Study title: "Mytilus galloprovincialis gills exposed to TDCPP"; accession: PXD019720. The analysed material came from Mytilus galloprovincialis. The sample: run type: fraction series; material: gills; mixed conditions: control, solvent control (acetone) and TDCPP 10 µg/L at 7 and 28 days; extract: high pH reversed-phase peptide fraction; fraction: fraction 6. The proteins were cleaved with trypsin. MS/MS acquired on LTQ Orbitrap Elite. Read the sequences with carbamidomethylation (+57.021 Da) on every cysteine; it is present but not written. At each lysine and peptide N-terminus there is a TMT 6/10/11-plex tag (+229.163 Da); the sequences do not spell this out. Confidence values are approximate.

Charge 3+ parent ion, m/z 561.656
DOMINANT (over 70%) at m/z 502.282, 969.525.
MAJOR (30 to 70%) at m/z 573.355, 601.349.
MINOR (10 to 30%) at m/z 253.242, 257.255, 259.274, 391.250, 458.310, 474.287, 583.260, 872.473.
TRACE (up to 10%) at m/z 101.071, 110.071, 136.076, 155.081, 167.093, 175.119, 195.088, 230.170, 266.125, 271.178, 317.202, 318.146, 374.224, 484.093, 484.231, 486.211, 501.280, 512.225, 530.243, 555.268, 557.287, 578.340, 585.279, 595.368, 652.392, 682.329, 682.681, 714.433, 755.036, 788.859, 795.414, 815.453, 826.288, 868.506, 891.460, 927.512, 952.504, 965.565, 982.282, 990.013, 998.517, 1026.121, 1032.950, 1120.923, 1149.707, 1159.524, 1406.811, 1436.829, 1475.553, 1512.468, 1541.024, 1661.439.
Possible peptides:
1. SGQVIPGYGHAVLR (confidence 99%)
Share of listed intensity explained: 75%
Bond coverage: 11 of 13
Protein match: Citrate synthase (MGAL_10B048303, A0A8B6C153)
Protein positions: 342-355
Protein's organism: Mytilus galloprovincialis
Measured neutral mass: 1681.946 Da
Stretches of unproven order: A11-L13
Annotated peaks:
101.071	imm. Q
110.071	imm. H
136.076	imm. Y
155.081	PG internal
167.093	GH-CO internal
175.119	y1
195.088	GH internal
230.170	cleaved tag
266.125	GHA internal
271.178	y2-NH3
317.202	b1
318.146	PGY internal
374.224	b2
458.310	y4
474.287	a3
502.282	b3
512.225	PGYGH internal
573.355	a4
578.340	y5-NH3
583.260	PGYGHA internal
595.368	y5
601.349	b4
652.392	y6
714.433	b5
815.453	y7
868.506	b7
872.473	y8
952.504	y9-NH3
969.525	y9